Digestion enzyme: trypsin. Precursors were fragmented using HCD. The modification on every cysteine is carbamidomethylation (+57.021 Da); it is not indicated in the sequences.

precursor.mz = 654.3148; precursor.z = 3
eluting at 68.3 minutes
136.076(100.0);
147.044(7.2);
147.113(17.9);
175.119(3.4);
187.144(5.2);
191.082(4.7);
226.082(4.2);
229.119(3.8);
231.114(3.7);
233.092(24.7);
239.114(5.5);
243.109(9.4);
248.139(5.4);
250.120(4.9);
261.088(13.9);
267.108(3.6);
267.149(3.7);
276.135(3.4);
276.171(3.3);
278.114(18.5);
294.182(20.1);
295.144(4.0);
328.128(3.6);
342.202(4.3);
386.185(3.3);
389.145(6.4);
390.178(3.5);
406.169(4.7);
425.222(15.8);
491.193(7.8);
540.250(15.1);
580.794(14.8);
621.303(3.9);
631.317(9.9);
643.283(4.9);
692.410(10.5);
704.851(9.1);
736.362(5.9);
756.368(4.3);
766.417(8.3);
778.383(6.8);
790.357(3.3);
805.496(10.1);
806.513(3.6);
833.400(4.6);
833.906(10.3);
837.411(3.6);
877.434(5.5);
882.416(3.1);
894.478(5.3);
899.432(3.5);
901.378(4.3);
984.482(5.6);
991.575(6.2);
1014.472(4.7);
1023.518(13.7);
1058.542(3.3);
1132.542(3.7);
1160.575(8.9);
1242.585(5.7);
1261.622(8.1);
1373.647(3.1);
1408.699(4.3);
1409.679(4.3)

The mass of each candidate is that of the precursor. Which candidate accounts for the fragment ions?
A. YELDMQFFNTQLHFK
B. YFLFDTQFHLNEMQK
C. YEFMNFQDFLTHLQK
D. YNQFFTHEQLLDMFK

Best fit: D

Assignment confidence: 0.99
What each peak is: Imm-Y at 136.076 | y2 at 294.182 | b2 at 278.114 | y1 at 147.113 | y3 at 425.222 | y4 at 540.250 | y9²⁺ at 580.794 | b2-NH3 at 261.088 | y8 at 1023.518 | y13-NH3²⁺ at 833.906 | y10²⁺ at 631.317 | internal-NQ at 243.109 | y11²⁺ at 704.851 | y9 at 1160.575 | y6 at 766.417 | y10 at 1261.622 | y12²⁺ at 778.383 | b3-NH3 at 389.145 | internal-TH at 239.114 | internal-QF-CO at 248.139 | y7 at 894.478 | a2 at 250.120 | b3 at 406.169 | y11 at 1408.699 | internal-LLD at 342.202 | internal-FF at 295.144 | internal-LD at 229.119 | internal-FF-CO at 267.149 | internal-HE at 267.108 | y14²⁺ at 899.432 | internal-NQF at 390.178 | internal-QF at 276.135 | y2-H2O at 276.171 | internal-FTH at 386.185